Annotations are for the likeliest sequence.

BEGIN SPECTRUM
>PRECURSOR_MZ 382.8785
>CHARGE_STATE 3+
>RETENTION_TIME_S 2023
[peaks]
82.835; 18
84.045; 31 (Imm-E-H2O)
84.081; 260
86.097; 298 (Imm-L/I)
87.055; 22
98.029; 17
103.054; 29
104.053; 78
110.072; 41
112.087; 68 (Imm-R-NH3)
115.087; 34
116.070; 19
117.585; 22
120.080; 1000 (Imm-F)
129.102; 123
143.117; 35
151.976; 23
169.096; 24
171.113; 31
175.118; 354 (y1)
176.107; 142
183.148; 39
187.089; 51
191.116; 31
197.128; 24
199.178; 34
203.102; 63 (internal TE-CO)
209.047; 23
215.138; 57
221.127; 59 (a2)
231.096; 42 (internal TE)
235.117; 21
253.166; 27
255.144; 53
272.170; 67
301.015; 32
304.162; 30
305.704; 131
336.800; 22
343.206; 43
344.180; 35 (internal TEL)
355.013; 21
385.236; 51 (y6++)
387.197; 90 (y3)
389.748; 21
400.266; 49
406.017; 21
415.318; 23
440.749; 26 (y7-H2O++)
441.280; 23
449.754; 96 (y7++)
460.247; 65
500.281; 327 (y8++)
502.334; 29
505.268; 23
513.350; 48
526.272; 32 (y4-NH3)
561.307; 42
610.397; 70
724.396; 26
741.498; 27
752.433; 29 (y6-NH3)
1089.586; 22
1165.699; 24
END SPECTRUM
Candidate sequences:
* FTELIRPDR (prob. 99%)
Modified residues: none
Formula: C51H83N15O15
Calculated mass: 1145.6193 Da
Precursor error: -4.9 ppm
Backbone bonds with an ion: 5 of 8
Protein's organism: Nitrospira moscoviensis
Precursor neutral mass: 1145.614 Da

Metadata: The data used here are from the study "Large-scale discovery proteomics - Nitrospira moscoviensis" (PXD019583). Source organism: Nitrospira moscoviensis. Enzymatic digestion was performed using trypsin. Recorded on Q Exactive.